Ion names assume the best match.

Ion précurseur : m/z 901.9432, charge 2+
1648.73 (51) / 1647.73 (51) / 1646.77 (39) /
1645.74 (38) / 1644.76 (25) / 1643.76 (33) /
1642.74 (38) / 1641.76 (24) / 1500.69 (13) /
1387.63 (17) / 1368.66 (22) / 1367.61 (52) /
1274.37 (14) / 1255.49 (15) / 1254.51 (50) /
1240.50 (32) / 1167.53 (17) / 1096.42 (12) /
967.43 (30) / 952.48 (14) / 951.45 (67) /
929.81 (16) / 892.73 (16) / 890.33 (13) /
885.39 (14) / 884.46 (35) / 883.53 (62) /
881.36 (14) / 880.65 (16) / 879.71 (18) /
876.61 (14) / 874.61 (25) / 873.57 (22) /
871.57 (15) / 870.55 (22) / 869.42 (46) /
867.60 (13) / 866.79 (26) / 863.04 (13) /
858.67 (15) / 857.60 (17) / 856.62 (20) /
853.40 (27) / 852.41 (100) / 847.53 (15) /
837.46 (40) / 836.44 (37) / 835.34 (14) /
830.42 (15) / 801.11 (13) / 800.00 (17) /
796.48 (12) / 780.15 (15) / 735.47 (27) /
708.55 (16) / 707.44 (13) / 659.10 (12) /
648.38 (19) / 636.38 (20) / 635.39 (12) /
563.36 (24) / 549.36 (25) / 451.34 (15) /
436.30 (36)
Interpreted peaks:
m/z 563.36: y4+
m/z 852.41: y6+
m/z 967.43: y7+
m/z 1096.42: y8+
m/z 1167.53: y9+
m/z 1254.51: y10+
m/z 1367.61: y11+
m/z 436.30: b1+
m/z 549.36: b2+
m/z 636.38: b3+
m/z 707.44: b4+
m/z 836.44: b5+
m/z 951.45: b6+
m/z 1240.50: b8+
m/z 1387.63: b9+
m/z 1500.69: b10+
m/z 835.34: y6-NH3+
m/z 853.40: y6+ 13C
m/z 952.48: b6+ 13C
m/z 1255.49: y10+ 13C
m/z 1368.66: y11+ 13C
Top hit: [TMTpro]-MISAEDC[Carbamidomethyl]EFIQR
Confidence in the match: 0.99
Mods: a TMTpro tag on the N-terminus and carbamidomethylation on C7
Chemical formula: C70[13C]7H124N18[15N]2O25S2
Error: +3.0 ppm
Matched intensity: 39%
Bonds covered: 9 of 11
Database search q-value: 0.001
From protein: V-type proton ATPase subunit H (ATP6V1H, Q9UI12)
Residues: 41-52
Species: Homo sapiens
Precursor neutral mass: 1801.872 Da
Residues whose order the peaks leave open: C7-E8, Q11-R12

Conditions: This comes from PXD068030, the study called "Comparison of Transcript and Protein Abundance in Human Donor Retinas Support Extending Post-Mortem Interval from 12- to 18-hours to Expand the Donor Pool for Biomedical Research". Taxonomy: Homo sapiens. Recorded for this sample: material: retina (macular punch inferior to fovea); mixed in multiplex: post-mortem interval 12 h and 18 h, 7 donors; fraction: high pH fraction 20% acetonitrile. Protease: trypsin. How were the spectra acquired? On Orbitrap Eclipse, using CID. The fragment scans are low resolution (about ±0.5 m/z).